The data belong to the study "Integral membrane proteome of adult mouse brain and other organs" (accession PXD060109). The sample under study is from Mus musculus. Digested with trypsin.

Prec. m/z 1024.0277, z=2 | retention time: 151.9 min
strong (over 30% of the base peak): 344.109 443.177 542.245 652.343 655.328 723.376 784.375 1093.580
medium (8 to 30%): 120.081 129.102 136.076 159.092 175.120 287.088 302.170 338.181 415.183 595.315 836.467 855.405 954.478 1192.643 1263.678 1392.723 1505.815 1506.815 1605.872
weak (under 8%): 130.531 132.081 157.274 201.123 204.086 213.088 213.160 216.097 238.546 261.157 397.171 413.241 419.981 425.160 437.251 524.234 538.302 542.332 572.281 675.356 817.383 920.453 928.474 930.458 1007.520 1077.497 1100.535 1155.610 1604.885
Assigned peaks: 175.120 -> y1 +R; 338.181 -> y2 +Y; 437.251 -> y3 +V; 538.302 -> y4 +T; 595.315 -> y5 +G; 652.343 -> y6 +G; 723.376 -> y7 +A; 836.467 -> y8 +L; 1093.580 -> y10 +AW; 1192.643 -> y11 +V; 1263.678 -> y12 +A; 1392.723 -> y13 +E; 1505.815 -> y14 +L; 1604.885 -> y15 +V; 287.088 -> b2 +[+27.9949]-EE; 344.109 -> b3 +G; 443.177 -> b4 +V; 542.245 -> b5 +V; 655.328 -> b6 +L; 784.375 -> b7 +E; 855.405 -> b8 +A; 954.478 -> b9 +V; 425.160 -> b4-18; 524.234 -> b5-18; 1007.520 -> b10-18; 415.183 -> a4; 201.123 -> TV internal; 213.160 -> VL internal; 216.097 -> GGT internal; 413.241 -> VLEA internal; 136.076 -> imm Y; 159.092 -> imm W; 1506.815 -> y14 M+1
Shortlist:
- [+27.9949]-EEGVVLEAVAWLAGGTVYR (0.90)
Modified residues: formylation on the N-terminus
Precursor mass error: -0.7 ppm
Matched intensity: 84%
Backbone bonds with an ion: 16 of 18
Source protein: Immunoglobulin superfamily member 8 (Igsf8, Q8R366)
Organism: Mus musculus
Precursor neutral mass: 2046.041 Da